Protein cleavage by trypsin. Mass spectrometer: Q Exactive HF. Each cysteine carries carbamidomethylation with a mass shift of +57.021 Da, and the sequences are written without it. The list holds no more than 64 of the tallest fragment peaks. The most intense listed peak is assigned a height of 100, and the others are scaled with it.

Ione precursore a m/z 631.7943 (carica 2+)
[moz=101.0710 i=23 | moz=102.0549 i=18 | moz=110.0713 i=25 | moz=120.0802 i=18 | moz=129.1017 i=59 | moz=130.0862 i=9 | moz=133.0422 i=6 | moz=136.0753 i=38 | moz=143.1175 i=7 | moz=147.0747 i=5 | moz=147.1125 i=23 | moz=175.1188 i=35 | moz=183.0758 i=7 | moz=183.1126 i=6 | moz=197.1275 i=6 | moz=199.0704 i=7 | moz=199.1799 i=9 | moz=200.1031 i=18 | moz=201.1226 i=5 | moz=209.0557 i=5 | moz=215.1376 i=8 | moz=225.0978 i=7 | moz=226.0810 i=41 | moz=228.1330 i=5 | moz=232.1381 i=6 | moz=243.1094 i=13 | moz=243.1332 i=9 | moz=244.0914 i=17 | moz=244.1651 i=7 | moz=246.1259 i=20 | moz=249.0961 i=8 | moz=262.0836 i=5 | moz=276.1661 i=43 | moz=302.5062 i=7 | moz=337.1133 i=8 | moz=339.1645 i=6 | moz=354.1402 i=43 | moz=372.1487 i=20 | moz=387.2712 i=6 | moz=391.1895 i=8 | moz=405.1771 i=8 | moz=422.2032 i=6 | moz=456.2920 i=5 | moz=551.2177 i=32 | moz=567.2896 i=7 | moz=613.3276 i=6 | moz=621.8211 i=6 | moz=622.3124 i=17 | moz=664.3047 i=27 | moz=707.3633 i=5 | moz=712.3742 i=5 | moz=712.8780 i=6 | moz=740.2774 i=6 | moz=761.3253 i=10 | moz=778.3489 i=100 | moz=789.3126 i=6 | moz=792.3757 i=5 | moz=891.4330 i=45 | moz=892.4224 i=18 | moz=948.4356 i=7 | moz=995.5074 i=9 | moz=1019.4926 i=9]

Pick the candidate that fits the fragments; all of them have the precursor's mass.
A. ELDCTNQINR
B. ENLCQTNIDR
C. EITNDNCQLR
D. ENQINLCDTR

(D)
How many b and y ions does each candidate match? 2 for A, 3 for B, 2 for C and 10 for D.

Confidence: confident
Ion assignments: 101.0710 = immonium Q; 102.0549 = a1; 133.0422 = immonium C(cam); 175.1188 = y1; 226.0810 = b2-H2O; 228.1330 = IN internal; 243.1094 = NQ internal; 244.0914 = b2; 276.1661 = y2; 354.1402 = b3-H2O; 372.1487 = b3; 391.1895 = y3; 551.2177 = y4; 664.3047 = y5; 761.3253 = y6-NH3; 778.3489 = y6; 891.4330 = y7; 1019.4926 = y8